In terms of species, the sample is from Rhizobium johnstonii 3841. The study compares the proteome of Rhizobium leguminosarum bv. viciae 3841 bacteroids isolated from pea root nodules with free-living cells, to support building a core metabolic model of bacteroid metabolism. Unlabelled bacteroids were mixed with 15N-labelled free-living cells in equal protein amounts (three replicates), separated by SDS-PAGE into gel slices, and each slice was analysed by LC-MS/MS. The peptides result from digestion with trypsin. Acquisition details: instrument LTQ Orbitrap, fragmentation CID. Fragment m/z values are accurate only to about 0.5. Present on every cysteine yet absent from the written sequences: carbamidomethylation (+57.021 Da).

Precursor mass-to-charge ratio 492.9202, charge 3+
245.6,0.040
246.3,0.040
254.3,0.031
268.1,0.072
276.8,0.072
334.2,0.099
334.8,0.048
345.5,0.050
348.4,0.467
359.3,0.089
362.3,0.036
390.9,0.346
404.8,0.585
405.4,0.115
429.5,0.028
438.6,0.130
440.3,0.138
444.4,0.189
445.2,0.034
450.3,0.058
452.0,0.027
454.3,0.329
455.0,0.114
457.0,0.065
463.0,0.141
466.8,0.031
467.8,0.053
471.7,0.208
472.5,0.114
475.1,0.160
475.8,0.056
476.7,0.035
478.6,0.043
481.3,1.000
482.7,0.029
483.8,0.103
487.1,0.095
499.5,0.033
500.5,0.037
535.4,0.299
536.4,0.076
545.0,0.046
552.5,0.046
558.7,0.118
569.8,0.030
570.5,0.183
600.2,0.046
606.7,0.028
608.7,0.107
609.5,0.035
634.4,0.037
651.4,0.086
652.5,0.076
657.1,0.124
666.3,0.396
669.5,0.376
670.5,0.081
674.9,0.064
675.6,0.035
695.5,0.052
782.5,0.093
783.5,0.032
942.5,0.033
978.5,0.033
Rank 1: GSRPHCIVAHTNK 0.99
Mods: only the fixed ones
Matched intensity: 54%
Cleavages seen: 8 of 12
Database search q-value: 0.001
Protein match: Ferredoxin (RL2719, Q1MFR5)
Residues: 223-235
Precursor neutral mass: 1475.739 Da
Order not shown by the fragments: G1-H5
Explained peaks: {"348.4": "b6(2+)", "362.3": "y3", "404.8": "b7(2+)", "444.4": "b12(3+)", "454.3": "b8(2+)", "463.0": "y8-18(2+)", "471.7": "y8(2+)", "487.1": "parent-18(3+)", "499.5": "y4", "535.4": "b5", "536.4": "b5 isotope", "552.5": "y5-18", "558.7": "b10(2+)", "570.5": "y5", "608.7": "b11(2+)", "651.4": "y6-18", "657.1": "b12-18(2+)", "666.3": "b12(2+)", "669.5": "y6", "670.5": "y6 isotope", "695.5": "b6", "782.5": "y7", "783.5": "y7 isotope", "942.5": "y8", "978.5": "b9"}